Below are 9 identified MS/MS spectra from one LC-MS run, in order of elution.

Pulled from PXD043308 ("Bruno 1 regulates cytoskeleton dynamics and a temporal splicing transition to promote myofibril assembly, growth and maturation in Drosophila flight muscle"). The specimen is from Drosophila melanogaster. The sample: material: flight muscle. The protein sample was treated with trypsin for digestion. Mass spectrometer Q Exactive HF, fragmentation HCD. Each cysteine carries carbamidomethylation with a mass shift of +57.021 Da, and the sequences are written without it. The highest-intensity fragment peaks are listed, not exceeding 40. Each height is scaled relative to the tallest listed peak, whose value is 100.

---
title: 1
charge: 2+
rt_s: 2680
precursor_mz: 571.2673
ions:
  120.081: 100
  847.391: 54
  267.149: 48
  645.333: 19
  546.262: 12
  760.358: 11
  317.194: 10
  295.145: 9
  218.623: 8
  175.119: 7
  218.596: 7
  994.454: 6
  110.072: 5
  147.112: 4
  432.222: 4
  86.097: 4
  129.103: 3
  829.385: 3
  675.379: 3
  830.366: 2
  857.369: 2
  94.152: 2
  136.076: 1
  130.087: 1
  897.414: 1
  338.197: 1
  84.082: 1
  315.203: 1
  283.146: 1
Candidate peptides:
- FFSDVNDAAR 0.99
Fragment annotation:
175.119	y1
317.194	y3
432.222	y4
546.262	y5
645.333	y6
760.358	y7
847.391	y8
994.454	y9
295.145	b2
829.385	y8-H2O
830.366	y8-NH3
267.149	a2
120.081	immonium F

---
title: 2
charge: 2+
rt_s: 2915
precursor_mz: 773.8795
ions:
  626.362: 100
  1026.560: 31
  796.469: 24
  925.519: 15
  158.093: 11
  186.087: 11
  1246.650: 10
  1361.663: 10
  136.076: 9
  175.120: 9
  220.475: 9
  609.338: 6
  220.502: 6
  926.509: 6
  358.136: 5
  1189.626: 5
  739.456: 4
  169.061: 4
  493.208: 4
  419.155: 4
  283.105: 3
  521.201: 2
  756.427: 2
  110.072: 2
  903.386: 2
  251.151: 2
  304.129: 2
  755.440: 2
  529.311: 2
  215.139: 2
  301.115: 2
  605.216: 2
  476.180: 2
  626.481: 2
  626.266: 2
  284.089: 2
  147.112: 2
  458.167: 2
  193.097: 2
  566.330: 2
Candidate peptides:
- NADGYTEGIPGPVTR 0.99
Taxon: Drosophila melanogaster
Fragment annotation:
175.120	y1
529.311	y5
626.362	y6
739.456	y7
796.469	y8
925.519	y9
1026.560	y10
1189.626	y11
1246.650	y12
1361.663	y13
186.087	b2
301.115	b3
358.136	b4
521.201	b5
609.338	y6-NH3
169.061	b2-NH3
283.105	b3-H2O
284.089	b3-NH3
605.216	b6-NH3
903.386	b9-H2O
158.093	a2
493.208	a5
136.076	immonium Y

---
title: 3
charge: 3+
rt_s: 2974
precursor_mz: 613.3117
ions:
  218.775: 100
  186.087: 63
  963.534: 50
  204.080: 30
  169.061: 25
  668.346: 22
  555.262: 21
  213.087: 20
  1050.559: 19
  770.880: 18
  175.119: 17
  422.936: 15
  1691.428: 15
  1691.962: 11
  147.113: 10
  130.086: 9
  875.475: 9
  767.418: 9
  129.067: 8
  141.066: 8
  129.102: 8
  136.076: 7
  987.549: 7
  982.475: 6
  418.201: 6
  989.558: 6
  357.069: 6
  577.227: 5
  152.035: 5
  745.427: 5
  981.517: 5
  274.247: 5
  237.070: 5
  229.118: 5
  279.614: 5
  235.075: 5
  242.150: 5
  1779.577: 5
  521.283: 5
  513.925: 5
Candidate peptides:
- GQLPDYNSPVVLHNER 0.99
Taxon: Drosophila melanogaster
Fragment annotation:
175.119	y1
418.201	y3
555.262	y4
668.346	y5
767.418	y6
963.534	y8
1050.559	y9
513.925	y13(3+)
186.087	b2
169.061	b2-NH3
213.087	int(PD)
242.150	int(QL)
577.227	int(PDYNS)
136.076	immonium Y

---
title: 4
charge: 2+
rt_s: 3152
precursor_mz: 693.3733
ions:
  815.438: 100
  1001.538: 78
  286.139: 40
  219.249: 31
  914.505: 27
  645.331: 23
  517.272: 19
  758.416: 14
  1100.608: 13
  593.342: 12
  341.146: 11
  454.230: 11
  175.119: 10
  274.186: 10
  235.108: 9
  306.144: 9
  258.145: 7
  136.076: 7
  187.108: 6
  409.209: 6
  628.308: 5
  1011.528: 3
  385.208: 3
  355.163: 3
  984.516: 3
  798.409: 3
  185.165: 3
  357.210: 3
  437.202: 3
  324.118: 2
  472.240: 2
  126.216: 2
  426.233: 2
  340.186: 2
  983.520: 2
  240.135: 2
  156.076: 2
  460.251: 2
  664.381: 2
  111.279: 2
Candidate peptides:
- GDIVSVGLQGGEVR 0.99
Taxon: Drosophila melanogaster
Fragment annotation:
175.119	y1
274.186	y2
460.251	y4
517.272	y5
645.331	y6
758.416	y7
815.438	y8
914.505	y9
1001.538	y10
1100.608	y11
286.139	b3
385.208	b4
472.240	b5
983.520	b11
628.308	y6-NH3
798.409	y8-NH3
984.516	y10-NH3
454.230	b5-H2O
258.145	a3
187.108	int(VS)

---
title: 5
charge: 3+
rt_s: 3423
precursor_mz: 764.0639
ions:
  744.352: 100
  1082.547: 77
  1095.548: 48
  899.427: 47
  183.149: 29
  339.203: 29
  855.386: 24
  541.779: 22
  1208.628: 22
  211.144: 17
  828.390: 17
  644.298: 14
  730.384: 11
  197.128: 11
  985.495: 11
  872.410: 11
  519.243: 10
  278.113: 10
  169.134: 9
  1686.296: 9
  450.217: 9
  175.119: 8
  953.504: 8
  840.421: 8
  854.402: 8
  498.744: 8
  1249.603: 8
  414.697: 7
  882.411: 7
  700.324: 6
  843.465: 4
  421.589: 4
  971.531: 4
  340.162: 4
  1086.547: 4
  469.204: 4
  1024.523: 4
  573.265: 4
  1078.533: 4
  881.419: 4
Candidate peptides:
- APSPPSYQAPVIPLQPQNEEK 0.90
Fragment annotation:
519.243	y4
744.352	y6
872.410	y7
985.495	y8
1082.547	y9
541.779	y9(2+)
700.324	b7
828.390	b8
899.427	b9
1095.548	b11
1208.628	b12
854.402	y7-H2O
855.386	y7-NH3
881.419	b9-H2O
169.134	int(PV-CO)
183.149	int(IP-CO)
197.128	int(PV)
211.144	int(IP)
339.203	int(PLQ)
340.162	int(PQN)
469.204	int(PQNE)
573.265	int(PPSYQ)

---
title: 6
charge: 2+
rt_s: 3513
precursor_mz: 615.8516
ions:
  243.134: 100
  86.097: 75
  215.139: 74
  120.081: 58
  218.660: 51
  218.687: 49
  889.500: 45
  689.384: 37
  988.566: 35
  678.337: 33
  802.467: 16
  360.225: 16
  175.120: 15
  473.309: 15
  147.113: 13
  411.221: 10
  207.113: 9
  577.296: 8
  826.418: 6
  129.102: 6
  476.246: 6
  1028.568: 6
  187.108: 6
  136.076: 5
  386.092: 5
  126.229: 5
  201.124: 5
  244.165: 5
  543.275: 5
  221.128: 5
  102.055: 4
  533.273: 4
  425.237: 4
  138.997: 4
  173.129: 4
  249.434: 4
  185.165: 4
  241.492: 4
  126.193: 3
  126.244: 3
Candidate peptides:
- LEVSISELNVK 0.99
Taxon: Drosophila melanogaster
Fragment annotation:
147.113	y1
360.225	y3
473.309	y4
689.384	y6
802.467	y7
889.500	y8
988.566	y9
243.134	b2
129.102	y1-H2O
411.221	b4-H2O
215.139	a2
173.129	int(SI-CO)
187.108	int(VS)
201.124	int(SI)
86.097	immonium L/I
102.055	immonium E

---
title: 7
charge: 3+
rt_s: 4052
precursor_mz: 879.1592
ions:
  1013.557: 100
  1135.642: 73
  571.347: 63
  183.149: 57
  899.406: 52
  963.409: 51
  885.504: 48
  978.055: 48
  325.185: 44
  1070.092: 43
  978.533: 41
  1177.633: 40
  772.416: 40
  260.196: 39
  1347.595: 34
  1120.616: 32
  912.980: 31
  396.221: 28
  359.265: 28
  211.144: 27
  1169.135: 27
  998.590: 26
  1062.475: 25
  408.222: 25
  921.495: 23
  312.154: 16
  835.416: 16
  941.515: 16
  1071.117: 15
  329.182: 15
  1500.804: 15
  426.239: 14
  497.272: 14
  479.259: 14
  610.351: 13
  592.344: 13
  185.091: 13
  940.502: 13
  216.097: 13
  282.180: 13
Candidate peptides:
- APINTLALQNVDHLHILSNPDVLK 0.99
Fragment annotation:
260.196	y2
359.265	y3
571.347	y5
772.416	y7
885.504	y8
998.590	y9
921.495	y16(2+)
978.055	y17(2+)
1013.557	y18(2+)
1070.092	y19(2+)
1120.616	y20(2+)
1177.633	y21(2+)
282.180	b3
396.221	b4
497.272	b5
610.351	b6
1135.642	b11
1500.804	b14
912.980	y16-NH3(2+)
1169.135	y21-NH3(2+)
479.259	b5-H2O
592.344	b6-H2O
183.149	int(PI-CO)
211.144	int(PI)
216.097	int(NT)
312.154	int(PDV)
325.185	int(PIN)
329.182	int(INT)

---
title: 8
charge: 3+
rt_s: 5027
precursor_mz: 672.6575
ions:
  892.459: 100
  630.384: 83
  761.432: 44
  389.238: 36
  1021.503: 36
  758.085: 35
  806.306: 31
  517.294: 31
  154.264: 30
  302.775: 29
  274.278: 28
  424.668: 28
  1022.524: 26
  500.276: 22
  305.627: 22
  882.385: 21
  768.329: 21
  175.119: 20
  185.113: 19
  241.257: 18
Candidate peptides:
- NPDAFHEAIEMMLQLEK 0.90
Taxon: Drosophila melanogaster
Fragment annotation:
389.238	y3
517.294	y4
630.384	y5
761.432	y6
892.459	y7
1021.503	y8
882.385	b8
500.276	y4-NH3

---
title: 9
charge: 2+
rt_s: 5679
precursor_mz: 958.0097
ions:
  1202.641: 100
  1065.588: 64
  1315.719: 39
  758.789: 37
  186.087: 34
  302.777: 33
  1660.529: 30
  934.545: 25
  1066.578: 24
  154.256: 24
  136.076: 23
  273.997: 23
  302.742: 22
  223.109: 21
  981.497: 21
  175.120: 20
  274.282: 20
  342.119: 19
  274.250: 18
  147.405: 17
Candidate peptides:
- GQIDSVIHMFVELALSR 0.90
Taxon: Drosophila melanogaster
Fragment annotation:
175.120	y1
934.545	y8
1065.588	y9
1202.641	y10
1315.719	y11
186.087	b2
981.497	b9